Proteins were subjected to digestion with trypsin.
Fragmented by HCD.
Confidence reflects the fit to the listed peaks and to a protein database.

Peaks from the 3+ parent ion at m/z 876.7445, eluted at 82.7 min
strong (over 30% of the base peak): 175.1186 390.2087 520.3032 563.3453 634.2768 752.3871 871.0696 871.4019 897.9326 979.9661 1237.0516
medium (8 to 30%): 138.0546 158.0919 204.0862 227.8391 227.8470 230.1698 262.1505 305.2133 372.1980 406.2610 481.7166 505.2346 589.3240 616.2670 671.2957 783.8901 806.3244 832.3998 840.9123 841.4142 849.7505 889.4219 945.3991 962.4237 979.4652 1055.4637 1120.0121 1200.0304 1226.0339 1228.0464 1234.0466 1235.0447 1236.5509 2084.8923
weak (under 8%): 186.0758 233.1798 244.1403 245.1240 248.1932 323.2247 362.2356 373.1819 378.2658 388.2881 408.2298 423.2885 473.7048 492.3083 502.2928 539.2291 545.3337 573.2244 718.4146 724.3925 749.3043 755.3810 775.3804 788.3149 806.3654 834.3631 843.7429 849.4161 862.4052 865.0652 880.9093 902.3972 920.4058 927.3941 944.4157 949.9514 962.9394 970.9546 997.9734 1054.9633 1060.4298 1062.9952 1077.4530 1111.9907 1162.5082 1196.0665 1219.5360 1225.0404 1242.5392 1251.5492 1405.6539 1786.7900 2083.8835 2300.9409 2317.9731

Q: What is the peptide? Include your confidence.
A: [+304.2071]-TNC[+47.9847]YNNGK[+304.2071]DRGDEDQSR (90%)

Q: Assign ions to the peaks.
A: y1-NH3 at 158.09, y1 at 175.12, y2-H2O at 244.14, y2-NH3 at 245.12, y2 at 262.15, cleaved tag at 305.21, y3-H2O at 372.20, y3-NH3 at 373.18, a1 at 378.27, y3 at 390.21, b1 at 406.26, y8 2+ at 481.72, a2 at 492.31, b2-H2O at 502.29, y4 at 505.23, b2 at 520.30, y9 2+ at 539.23, y5-H2O at 616.27, y5 at 634.28, b3 at 671.30, internal NNGK[+304.2071] at 718.41, y6 at 749.30, y10 2+ at 755.38, y11-NH3 2+ at 775.38, y11 2+ at 783.89, y7-H2O at 788.31, y7 at 806.32, a4 at 806.37, y12-NH3 2+ at 832.40, b4 at 834.36, y12 2+ at 840.91, y12 2+ isotope at 841.41, p-NH3 3+ at 871.07, p-NH3 3+ isotope at 871.40, y13-NH3 2+ at 889.42, y13 2+ at 897.93, y8-H2O at 944.42, y8-NH3 at 945.40, y8 at 962.42, y14-NH3 2+ at 970.95, y14 2+ at 979.47, y14 2+ isotope at 979.97, b12 2+ at 997.97, y15 2+ at 1054.96, y15 2+ isotope at 1055.46, y9-NH3 at 1060.43, y9 at 1077.45, y16 2+ at 1111.99, b14 2+ at 1120.01

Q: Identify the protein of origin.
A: DNA (cytosine-5)-methyltransferase 3B (DNMT3B, Q9UBC3), residues 401 to 417.